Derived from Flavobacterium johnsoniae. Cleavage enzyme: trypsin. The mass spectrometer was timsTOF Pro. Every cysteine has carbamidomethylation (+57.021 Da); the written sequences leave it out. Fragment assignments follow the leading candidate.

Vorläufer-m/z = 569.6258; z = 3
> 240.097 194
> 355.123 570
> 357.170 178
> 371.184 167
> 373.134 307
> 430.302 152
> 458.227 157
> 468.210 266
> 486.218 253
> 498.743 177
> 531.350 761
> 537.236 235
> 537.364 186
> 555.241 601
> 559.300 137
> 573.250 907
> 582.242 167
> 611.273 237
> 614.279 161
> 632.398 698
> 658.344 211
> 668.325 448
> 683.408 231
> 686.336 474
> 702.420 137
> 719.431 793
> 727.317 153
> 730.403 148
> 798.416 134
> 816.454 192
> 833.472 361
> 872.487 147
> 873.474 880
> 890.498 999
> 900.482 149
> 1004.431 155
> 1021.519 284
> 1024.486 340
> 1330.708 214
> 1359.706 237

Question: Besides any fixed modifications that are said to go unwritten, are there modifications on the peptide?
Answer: No reportable modification.

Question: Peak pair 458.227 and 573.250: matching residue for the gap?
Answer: The two peaks differ by 115.023; this matches aspartate (D), residue mass 115.027.

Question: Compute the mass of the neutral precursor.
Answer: Result 1705.856 Da; calc: (m/z − 1.00728) × 3.

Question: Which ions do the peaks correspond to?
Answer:
  430.302 y(4)
  531.350 y(5) +T
  632.398 y(6) +T
  719.431 y(7) +S
  833.472 y(8) +N
  890.498 y(9) +G
  458.227 b(4)
  573.250 b(5) +D
  686.336 b(6) +L
  816.454 y(8)-NH3
  872.487 y(9)-H2O
  873.474 y(9)-NH3
  559.300 y(11)-NH3(2+)
  1359.706 y(13)-H2O
  555.241 b(5)-H2O
  668.325 b(6)-H2O
  658.344 a(6)
  355.123 internal EQD-H2O
  373.134 internal EQD
  486.218 internal LEQD

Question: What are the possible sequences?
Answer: SLEQDLMGNSTTAVIK
Conf.: 99%
Other candidates: none found